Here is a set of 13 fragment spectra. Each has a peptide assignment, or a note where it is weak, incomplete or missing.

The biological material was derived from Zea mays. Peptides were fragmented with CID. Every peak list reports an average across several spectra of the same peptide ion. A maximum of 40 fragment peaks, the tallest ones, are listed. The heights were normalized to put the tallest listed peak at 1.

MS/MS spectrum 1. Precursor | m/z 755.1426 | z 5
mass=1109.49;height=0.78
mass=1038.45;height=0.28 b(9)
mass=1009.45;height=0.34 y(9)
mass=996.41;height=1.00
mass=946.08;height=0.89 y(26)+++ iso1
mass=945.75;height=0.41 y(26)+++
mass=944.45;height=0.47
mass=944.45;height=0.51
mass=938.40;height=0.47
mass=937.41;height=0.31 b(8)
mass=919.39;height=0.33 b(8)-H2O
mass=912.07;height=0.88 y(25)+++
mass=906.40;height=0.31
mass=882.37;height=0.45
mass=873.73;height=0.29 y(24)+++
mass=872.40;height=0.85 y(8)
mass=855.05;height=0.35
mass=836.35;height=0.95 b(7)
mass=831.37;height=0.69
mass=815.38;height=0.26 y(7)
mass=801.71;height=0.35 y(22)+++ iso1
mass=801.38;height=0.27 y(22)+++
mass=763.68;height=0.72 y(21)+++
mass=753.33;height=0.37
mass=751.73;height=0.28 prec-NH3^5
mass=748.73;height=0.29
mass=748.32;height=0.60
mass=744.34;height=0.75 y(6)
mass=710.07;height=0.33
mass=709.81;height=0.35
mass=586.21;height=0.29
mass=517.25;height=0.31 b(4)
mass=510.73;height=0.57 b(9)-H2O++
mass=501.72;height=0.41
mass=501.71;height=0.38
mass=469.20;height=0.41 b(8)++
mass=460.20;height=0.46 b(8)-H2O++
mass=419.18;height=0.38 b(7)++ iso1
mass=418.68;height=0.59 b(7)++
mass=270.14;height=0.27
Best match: HLHEFGDTTN[Deamidated]GC[Carbamidomethyl]ISTGPHFNPNNLTHGAPEDEVR (0.45); or HLHEFGDTTNGC[Carbamidomethyl]ISTGPHFN[Deamidated]PNNLTHGAPEDEVR (0.15); or HLHEFGDTTNGC[Carbamidomethyl]ISTGPHFNPNN[Deamidated]LTHGAPEDEVR (0.15); or HLHEFGDTTNGC[Carbamidomethyl]ISTGPHFNPN[Deamidated]NLTHGAPEDEVR (0.10)

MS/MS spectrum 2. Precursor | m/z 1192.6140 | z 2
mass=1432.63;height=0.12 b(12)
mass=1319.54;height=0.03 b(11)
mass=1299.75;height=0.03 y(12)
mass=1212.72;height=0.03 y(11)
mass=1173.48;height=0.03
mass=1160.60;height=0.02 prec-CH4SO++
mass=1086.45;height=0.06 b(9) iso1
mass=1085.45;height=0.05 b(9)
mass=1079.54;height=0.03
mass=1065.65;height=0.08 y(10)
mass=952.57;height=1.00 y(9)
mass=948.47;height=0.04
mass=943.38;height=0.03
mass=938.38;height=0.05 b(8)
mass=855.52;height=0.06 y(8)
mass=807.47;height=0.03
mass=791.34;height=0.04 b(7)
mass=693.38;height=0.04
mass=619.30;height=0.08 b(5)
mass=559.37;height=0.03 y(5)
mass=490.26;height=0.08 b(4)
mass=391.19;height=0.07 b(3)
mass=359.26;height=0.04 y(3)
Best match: INYVEGDM[Oxidation]FSFIPPAQTVVLK (0.99)
Molecular formula: C111H170N24O32S
Monoisotopic mass: 2383.2134 Da
Explained intensity: 90%
Residues the ladder does not order: I1-Y3, G6-D7, P14-Q16, T17-V18, V19-K21

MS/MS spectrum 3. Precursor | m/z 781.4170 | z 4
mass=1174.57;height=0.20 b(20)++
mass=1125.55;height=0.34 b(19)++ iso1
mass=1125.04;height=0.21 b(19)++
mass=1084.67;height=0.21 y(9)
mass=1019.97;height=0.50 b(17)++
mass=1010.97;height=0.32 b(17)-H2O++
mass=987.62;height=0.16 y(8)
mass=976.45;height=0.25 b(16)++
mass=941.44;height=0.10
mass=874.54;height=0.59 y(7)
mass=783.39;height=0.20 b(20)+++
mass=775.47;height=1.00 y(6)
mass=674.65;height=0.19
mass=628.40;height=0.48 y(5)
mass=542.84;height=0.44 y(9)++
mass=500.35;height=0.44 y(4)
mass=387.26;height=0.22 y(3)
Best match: LEVWLEVESHHFYPNASPLVFQLLVR (0.90)
Molecular formula: C149H220N36O38
Monoisotopic mass: 3121.6389 Da
Explained intensity: 95%
Residues the ladder does not order: L1-A16, L24-R26

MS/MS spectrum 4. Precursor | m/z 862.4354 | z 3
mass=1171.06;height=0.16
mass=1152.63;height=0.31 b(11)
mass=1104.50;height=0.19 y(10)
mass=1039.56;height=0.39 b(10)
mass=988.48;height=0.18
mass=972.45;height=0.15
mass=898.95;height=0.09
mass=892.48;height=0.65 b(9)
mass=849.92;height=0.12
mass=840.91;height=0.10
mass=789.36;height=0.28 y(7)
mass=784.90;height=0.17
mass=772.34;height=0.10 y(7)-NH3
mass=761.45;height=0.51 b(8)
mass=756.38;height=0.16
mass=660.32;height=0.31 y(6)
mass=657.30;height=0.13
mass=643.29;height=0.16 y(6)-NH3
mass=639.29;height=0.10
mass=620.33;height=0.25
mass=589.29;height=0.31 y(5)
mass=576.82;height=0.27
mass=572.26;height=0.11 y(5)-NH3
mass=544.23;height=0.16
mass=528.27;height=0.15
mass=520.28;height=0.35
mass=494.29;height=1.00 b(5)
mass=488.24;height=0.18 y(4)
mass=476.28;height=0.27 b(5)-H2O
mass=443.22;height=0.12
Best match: IPPSVPGIMFLSGGQSEVEATQNLN (0.90)
Molecular formula: C113H181N29O38S
Monoisotopic mass: 2584.2843 Da
Explained intensity: 64%
Residues the ladder does not order: I1-V5, P6-I8, S12-Q15, S16-V18, Q22-N25

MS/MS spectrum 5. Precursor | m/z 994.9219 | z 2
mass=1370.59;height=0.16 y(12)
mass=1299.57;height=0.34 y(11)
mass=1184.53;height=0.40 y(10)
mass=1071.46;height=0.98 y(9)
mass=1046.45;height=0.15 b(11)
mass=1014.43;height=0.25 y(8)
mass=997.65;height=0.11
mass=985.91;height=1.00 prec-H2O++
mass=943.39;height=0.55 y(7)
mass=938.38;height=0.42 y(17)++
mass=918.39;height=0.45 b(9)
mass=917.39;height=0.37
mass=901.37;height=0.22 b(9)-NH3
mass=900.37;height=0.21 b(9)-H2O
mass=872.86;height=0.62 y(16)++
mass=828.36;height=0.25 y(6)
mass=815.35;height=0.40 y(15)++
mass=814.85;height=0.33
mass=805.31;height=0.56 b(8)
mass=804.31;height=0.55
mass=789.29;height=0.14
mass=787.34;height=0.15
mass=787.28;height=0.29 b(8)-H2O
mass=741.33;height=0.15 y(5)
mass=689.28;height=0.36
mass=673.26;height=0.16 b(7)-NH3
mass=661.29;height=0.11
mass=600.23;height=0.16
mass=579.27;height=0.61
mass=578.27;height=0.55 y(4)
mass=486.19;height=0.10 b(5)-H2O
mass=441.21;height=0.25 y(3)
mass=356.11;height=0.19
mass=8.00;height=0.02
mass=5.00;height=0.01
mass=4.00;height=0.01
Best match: IMDGSN[Deamidated]ADIGAN[Deamidated]SYHMYK (0.99)
Molecular formula: C84H125N21O31S2
Monoisotopic mass: 1987.8292 Da
Explained intensity: 73%
Source protein: 4-hydroxy-7-methoxy-3-oxo-3,4-dihydro-2H-1,4-benzoxazin-2-yl glucoside beta-D-glucosidase 2, chloroplastic (GLU2, Q41761)
Residues: 115-132
Taxon: Zea mays
Residues the ladder does not order: G4-N6, M16-K18

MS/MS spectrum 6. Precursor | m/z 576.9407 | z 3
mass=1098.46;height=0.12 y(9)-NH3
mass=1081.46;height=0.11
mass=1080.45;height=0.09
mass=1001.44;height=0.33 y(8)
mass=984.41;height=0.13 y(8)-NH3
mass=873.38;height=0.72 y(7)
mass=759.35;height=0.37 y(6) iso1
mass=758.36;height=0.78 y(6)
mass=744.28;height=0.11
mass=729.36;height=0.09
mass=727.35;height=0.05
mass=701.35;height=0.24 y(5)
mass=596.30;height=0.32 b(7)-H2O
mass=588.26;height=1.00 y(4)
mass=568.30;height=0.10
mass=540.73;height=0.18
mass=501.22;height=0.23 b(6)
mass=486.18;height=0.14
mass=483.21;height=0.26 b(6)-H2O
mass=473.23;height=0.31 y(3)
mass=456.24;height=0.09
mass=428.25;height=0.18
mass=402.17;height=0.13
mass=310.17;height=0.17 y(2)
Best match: GTVEGGINQDGIDYYK (0.99)
Molecular formula: C75H113N19O28
Monoisotopic mass: 1727.8002 Da
Explained intensity: 80%
Source protein: 4-hydroxy-7-methoxy-3-oxo-3,4-dihydro-2H-1,4-benzoxazin-2-yl glucoside beta-D-glucosidase 2, chloroplastic (GLU2, Q41761)
Residues: 159-174
Taxon: Zea mays
Residues the ladder does not order: G1-G6, I7-N8, Y15-K16

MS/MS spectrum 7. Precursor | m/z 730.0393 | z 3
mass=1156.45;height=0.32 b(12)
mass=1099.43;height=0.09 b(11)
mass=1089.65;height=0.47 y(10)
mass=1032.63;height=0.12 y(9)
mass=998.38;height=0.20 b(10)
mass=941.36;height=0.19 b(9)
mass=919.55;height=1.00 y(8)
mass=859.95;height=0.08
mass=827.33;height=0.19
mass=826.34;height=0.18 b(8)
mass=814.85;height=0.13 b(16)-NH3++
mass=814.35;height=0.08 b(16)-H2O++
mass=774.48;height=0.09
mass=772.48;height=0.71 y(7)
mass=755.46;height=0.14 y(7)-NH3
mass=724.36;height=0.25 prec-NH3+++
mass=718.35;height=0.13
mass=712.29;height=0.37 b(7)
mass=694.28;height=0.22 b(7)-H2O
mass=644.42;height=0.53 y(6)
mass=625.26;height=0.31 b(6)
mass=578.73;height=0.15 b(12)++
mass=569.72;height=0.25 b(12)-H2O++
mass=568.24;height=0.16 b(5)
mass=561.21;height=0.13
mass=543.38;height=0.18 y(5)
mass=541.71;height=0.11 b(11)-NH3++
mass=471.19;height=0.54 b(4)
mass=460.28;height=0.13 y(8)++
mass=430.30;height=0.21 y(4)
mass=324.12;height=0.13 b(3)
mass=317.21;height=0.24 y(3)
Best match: HADFPGSNN[Deamidated]GTGLFQTIIGLK (0.90); or HADFPGSN[Deamidated]NGTGLFQTIIGLK (0.10)
Molecular formula: C98H150N26O31
Monoisotopic mass: 2187.0960 Da
Explained intensity: 92%
Residues the ladder does not order: H1-D3, G19-K21

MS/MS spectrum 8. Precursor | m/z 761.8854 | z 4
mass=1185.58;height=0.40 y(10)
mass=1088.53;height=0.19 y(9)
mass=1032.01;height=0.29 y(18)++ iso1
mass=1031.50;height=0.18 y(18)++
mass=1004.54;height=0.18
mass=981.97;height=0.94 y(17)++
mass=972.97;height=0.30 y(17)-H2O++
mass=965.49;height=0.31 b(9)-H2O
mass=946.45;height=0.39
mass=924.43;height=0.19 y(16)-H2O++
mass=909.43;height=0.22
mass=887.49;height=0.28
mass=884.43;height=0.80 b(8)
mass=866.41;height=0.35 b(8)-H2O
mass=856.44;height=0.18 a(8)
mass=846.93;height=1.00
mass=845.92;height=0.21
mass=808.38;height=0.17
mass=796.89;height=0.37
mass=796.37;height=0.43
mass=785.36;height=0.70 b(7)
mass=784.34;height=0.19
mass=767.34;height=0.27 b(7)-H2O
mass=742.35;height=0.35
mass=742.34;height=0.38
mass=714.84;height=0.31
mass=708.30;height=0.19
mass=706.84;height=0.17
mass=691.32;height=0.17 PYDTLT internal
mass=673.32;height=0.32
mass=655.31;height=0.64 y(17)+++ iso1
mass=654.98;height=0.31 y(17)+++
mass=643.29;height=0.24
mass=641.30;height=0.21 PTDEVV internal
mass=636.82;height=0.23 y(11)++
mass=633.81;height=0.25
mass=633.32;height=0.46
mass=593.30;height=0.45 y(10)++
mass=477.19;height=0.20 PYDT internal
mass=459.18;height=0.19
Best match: IQTPTDEVVVPYDTLTSPPEDLEETKK (0.90)
Molecular formula: C134H214N30O50
Monoisotopic mass: 3043.5125 Da
Explained intensity: 54%
Residues the ladder does not order: I1-E7, P11-T16, P19-K27

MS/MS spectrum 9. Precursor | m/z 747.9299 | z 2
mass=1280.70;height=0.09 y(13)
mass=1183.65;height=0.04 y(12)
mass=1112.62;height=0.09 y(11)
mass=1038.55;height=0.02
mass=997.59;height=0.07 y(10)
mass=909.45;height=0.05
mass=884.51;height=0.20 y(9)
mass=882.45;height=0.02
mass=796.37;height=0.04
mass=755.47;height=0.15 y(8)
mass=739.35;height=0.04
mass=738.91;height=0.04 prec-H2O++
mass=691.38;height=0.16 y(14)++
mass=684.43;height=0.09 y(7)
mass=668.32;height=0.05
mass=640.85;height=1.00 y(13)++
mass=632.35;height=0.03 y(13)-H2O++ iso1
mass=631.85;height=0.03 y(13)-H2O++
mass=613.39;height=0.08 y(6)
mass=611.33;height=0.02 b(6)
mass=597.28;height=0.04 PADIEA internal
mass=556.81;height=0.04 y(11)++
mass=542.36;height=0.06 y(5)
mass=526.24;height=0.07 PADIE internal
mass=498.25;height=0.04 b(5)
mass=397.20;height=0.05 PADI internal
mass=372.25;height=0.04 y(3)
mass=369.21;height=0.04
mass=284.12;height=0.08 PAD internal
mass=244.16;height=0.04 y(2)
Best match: ITPADIEAAAGIKPK (0.99)
Molecular formula: C67H115N17O21
Monoisotopic mass: 1493.8453 Da
Explained intensity: 91%
Residues the ladder does not order: G11-I12, P14-K15

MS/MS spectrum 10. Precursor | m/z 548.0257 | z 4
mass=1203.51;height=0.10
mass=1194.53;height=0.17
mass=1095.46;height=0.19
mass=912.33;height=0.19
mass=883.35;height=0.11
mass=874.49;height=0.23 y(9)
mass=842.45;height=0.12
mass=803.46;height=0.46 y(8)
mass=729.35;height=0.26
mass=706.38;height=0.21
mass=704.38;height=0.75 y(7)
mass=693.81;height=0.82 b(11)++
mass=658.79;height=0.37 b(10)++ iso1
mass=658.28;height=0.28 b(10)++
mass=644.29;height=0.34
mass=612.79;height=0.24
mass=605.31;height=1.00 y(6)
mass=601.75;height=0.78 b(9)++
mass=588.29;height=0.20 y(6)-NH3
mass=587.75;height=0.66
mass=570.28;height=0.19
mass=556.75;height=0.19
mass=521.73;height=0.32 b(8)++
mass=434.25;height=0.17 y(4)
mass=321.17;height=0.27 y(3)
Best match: KYPQWSHDC[Carbamidomethyl]IAVVGNISSK (0.90)
Molecular formula: C97H149N27O29S
Monoisotopic mass: 2188.0735 Da
Explained intensity: 65%
Residues the ladder does not order: K1-D8, G14-N15, S17-K19

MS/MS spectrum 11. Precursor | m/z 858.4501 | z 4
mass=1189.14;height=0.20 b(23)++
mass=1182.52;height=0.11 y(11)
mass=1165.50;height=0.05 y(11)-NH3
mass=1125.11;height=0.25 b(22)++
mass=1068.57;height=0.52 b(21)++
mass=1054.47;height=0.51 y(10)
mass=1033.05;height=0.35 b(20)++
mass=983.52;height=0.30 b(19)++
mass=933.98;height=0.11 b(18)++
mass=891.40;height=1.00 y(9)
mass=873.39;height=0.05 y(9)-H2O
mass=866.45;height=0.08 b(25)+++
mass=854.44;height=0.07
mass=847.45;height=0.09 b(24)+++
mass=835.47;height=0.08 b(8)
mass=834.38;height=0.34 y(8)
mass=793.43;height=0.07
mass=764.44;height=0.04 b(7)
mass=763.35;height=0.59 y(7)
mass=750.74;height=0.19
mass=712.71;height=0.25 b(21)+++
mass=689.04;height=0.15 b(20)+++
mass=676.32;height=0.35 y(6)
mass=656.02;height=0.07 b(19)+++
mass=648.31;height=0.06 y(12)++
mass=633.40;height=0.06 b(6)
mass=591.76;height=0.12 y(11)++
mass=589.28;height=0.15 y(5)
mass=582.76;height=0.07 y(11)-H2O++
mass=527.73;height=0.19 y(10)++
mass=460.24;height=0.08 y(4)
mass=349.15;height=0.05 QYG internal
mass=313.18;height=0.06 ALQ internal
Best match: ILGVHIMAPNAGEIIHEAVVALQYGASSEDVAR (0.90)
Molecular formula: C151H244N42O47S
Monoisotopic mass: 3429.7715 Da
Explained intensity: 95%
Residues the ladder does not order: I1-I6, P9-A18, D30-R33

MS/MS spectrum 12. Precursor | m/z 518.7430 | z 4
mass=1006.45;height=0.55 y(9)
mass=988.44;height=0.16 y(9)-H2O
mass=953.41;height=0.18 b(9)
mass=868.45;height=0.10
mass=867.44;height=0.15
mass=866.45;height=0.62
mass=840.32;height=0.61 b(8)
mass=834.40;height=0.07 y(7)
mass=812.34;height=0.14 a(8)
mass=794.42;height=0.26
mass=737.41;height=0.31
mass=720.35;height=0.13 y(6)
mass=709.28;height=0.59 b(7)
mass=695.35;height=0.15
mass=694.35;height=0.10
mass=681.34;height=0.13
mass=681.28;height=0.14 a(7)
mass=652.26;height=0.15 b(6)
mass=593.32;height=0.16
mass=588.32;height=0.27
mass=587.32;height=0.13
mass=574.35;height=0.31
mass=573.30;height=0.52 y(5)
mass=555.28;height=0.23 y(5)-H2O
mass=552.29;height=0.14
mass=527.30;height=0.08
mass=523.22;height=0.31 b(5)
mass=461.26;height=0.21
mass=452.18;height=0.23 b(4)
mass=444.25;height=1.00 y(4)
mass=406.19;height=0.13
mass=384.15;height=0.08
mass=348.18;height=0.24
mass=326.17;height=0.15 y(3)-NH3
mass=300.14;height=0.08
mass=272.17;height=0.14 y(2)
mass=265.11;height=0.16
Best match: HAQDAEGMLIN[Deamidated]GNFETAPR (0.98)
Molecular formula: C87H134N26O31S
Monoisotopic mass: 2070.9429 Da
Explained intensity: 58%
Residues the ladder does not order: H1-D4, N11-G12, T16-A17, P18-R19

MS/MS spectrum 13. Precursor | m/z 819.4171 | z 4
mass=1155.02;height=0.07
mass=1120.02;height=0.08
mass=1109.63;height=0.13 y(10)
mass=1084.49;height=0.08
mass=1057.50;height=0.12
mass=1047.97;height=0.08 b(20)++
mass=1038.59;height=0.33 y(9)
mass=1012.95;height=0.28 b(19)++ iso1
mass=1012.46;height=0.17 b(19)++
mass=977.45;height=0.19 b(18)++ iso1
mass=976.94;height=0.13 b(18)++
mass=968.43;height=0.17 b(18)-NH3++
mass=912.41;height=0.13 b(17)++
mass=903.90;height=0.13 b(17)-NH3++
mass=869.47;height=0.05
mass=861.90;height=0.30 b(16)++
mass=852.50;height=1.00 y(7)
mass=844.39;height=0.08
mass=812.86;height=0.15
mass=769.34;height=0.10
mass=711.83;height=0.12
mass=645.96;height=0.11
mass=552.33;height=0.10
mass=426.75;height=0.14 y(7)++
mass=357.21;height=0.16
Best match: HPAMGLFLSHSGWN[Deamidated]SVTEAAAASVPLLAWPR (0.90)
Molecular formula: C150H224N40O41S
Monoisotopic mass: 3273.6393 Da
Explained intensity: 72%
Residues the ladder does not order: H1-V16, S23-V24, P25-R31